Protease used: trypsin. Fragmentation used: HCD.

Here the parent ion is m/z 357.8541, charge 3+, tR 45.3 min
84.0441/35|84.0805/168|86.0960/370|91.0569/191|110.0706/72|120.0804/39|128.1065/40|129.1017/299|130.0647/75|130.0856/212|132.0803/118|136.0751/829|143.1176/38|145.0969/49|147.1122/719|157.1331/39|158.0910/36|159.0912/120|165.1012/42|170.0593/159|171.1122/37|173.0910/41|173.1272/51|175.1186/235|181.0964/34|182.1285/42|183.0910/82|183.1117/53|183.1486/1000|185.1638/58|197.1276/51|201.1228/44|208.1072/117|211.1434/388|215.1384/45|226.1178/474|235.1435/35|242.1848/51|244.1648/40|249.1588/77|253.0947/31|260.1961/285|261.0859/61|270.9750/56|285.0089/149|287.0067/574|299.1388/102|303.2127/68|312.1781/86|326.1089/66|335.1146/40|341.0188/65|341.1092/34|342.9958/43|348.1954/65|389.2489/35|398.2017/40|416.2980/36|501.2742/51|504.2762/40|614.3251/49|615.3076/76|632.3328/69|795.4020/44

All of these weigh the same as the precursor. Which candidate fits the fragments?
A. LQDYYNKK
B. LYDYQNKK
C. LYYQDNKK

C. Matching the b and y ions to the spectrum gives 2 for A, 4 for B and 6 for C.

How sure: 0.99
Peak assignments: 136.0751 is Imm-Y; 147.1122 is y1; 86.0960 is Imm-L/I; 129.1017 is y1-H2O; 130.0856 is y1-NH3; 84.0805 is Imm-K-NH3; 249.1588 is a2; 615.3076 is y5-NH3; 632.3328 is y5; 614.3251 is y5-H2O; 795.4020 is y6; 398.2017 is y6 2+; 504.2762 is y4; 84.0441 is Imm-Q-NH3; 389.2489 is y3